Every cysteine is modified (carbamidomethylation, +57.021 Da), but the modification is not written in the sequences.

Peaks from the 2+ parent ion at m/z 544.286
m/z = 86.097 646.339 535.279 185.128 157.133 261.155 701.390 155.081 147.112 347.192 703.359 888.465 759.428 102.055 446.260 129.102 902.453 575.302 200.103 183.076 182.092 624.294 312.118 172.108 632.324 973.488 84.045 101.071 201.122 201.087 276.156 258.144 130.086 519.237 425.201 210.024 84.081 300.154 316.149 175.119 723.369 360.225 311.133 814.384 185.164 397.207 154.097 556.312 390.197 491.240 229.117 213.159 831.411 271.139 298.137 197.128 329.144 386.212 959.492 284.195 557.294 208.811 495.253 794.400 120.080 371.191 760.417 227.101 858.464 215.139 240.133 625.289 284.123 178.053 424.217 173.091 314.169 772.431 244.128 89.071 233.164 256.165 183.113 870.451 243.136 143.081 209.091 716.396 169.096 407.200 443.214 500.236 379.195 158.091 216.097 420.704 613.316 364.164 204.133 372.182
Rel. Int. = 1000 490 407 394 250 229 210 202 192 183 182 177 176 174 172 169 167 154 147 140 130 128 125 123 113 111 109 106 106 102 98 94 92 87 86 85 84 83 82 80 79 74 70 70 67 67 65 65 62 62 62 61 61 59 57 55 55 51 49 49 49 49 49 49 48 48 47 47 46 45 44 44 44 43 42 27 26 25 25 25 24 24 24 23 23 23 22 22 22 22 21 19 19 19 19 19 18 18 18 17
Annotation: {"y1 +K": 147.112, "y2 +E": 276.156, "y3 +A": 347.192, "y4 +V": 446.260, "y5 +E": 575.302, "y6 +A": 646.339, "y7 +I": 759.428, "y8 +E": 888.465, "b2 +QA": 200.103, "b3 +E": 329.144, "y1-H2O": 129.102, "y1-NH3": 130.086, "y2-H2O": 258.144, "y5-H2O": 557.294, "y8-H2O": 870.451, "b2-H2O": 182.092, "b2-NH3": 183.076, "b3-H2O": 311.133, "b3-NH3": 312.118, "b4-H2O": 424.217, "b4-NH3": 425.201, "b5-H2O": 495.253, "b6-H2O": 624.294, "b7-H2O": 723.369, "b8-H2O": 794.400, "a1": 101.071, "a2": 172.108, "prec-H2O++": 535.279, "internal AE-CO": 173.091, "internal AE": 201.087, "internal EV-CO": 201.122, "internal EI-CO": 215.139, "internal EV": 229.117, "internal EI": 243.136, "internal AEV": 300.154, "internal AEI": 314.169, "internal AEVA": 371.191, "internal EIAE": 443.214, "immonium E-H2O": 84.045, "immonium K-NH3": 84.081, "immonium L/I": 86.097, "immonium E": 102.055}
Top candidate: QAEIAEVAEK 99%
Bonds covered: 8 of 9; From protein: Glucosamine-6-phosphate deaminase (RAM_44060, A0A9R0UDT2); Location: 28-37; Protein's organism: Amycolatopsis mediterranei; Precursor neutral mass: 1086.557 Da; Stretches of unproven order: Q1-A2
Looks chimeric with: IAAQALEEGGK/2 at m/z 543.79, with b2 185.128, y2 204.133, b3 256.165, y3 261.155, y4 390.197, y5 519.237, y6 632.324, y7 703.359, y9 902.453, y10 973.488

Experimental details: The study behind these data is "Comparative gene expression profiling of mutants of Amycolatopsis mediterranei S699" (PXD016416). The sample comes from Amycolatopsis mediterranei S699. Sample details: material: cells. Proteins were proteolysed with trypsin. Which instrument? Q Exactive.